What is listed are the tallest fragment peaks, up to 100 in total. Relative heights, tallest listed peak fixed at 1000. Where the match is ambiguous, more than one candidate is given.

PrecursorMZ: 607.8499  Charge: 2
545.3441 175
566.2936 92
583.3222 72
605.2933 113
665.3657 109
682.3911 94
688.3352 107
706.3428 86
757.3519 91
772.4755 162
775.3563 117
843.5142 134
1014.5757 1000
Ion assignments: 545.3441 is y4, 772.4755 is y6, 843.5142 is y7, 1014.5757 is y9
Rank 1: SIGNANILVWK
Probability correct: 90%
Other possibilities: -
PTMs: none
Molecular formula: C56H91N15O15
Calculated monoisotopic mass: 1213.6819 Da
Share of listed intensity explained: 63%
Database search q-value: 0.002
Neutral mass: 1213.685 Da
Specificity: one end was not made by the enzyme
Stretches of unproven order: S1-I2, G3-N4, N6-I7, L8-K11

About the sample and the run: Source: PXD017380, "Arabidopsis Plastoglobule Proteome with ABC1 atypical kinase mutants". The sample analysed here came from Arabidopsis thaliana. Sample conditions: strain: Col-0; time: 2.5 weeks growth; medium: soil, 16 hour photoperiod. Digestion was done with trypsin. MS used: Q Exactive.